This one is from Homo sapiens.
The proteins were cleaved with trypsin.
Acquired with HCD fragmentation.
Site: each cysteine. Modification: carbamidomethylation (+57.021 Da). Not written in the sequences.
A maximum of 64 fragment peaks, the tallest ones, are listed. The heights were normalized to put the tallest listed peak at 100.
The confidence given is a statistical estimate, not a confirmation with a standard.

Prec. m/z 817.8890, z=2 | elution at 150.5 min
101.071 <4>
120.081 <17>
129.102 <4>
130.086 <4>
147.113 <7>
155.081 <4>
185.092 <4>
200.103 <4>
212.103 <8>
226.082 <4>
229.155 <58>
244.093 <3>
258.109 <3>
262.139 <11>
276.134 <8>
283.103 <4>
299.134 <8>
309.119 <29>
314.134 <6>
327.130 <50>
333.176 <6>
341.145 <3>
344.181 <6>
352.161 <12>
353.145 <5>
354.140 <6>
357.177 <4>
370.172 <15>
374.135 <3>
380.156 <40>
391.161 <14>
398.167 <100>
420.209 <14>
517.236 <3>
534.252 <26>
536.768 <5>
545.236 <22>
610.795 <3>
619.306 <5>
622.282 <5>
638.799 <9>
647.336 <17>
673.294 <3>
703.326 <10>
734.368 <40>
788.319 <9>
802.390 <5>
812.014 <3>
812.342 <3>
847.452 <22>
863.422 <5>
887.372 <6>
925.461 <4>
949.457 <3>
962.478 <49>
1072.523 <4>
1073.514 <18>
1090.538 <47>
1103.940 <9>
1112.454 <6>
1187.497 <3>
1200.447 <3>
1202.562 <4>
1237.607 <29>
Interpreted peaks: immonium Q 101.071, immonium F 120.081, y1-H2O 129.102, y1-NH3 130.086, y1 147.113, b2 226.082, internal QD 244.093, y2 262.139, internal FQ 276.134, a3 299.134, b3-H2O 309.119, b3 327.130, y3 333.176, internal QDL 357.177, a4 370.172, b4-H2O 380.156, internal FQD 391.161, b4 398.167, y4 420.209, a5 517.236, y5 534.252, y10-H2O++ 536.768, b5 545.236, y11-NH3++ 610.795, y11++ 619.306, y6 647.336, b6 673.294, y7 734.368, b7 788.319, y8 847.452, y9 962.478, y10-H2O 1072.523, y10-NH3 1073.514, y10 1090.538, y11 1237.607
Sequences that fit: {"[-17.0265]-QNTAFQDLSINSADK": "very strong"}
PTMs: cyclisation to pyroglutamate on the N-terminus
Backbone bonds with an ion: 13 of 14
Protein: Outer kinetochore KNL1 complex subunit KNL1 (KNL1, Q8NG31)
Position in protein: 394-408
Protein's organism: Homo sapiens